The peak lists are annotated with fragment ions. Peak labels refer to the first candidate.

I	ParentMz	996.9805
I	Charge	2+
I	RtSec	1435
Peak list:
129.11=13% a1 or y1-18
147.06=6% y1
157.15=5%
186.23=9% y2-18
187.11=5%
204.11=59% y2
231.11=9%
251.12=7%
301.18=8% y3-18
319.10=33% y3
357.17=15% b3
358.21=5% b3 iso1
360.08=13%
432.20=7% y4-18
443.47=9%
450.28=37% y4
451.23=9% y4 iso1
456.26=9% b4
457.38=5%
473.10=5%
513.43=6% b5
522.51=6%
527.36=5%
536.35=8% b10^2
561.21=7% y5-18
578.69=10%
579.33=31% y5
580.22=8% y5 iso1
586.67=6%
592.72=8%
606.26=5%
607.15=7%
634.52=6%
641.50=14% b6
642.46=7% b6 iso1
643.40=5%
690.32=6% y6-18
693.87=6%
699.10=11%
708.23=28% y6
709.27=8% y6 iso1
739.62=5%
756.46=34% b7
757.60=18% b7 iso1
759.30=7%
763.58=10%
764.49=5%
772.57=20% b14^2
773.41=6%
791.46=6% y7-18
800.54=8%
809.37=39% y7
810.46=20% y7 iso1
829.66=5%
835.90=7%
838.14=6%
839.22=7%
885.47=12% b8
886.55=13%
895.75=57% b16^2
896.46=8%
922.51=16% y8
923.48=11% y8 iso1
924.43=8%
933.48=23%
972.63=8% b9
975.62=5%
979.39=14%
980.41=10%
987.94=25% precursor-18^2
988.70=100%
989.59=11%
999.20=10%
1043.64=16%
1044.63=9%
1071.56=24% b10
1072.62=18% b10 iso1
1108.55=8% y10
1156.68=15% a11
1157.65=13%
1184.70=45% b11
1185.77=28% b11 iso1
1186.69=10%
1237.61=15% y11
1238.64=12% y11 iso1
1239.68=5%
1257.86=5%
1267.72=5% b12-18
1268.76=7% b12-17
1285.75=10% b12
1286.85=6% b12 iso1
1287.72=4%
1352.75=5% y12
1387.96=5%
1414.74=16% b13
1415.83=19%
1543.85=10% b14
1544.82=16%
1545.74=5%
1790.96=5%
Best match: RAEVGKDESVITEEMN(+0.98)GK (secure)
Modified residues: deamidation on N16; Elemental formula: C81H137N23O33S; Mass error: -0.3 ppm; Share of listed intensity explained: 61%; Source protein: Band 4.1-like protein 2 (Epb41l2, O70318); Observed mass: 1991.946 Da; Order not shown by the fragments: R1-E3

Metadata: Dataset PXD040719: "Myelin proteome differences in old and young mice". Organism: Mus musculus. Conditions of this sample: strain: C57BL/6J; material: sciatic nerve myelin fraction (pooled nerves); extract: myelin isolated by sucrose gradient ultracentrifugation. Proteins were proteolysed with trypsin. Instrument used: Orbitrap Fusion Lumos. Fragmentation used: HCD. Fragment masses are of low resolution, good to about 0.5 m/z.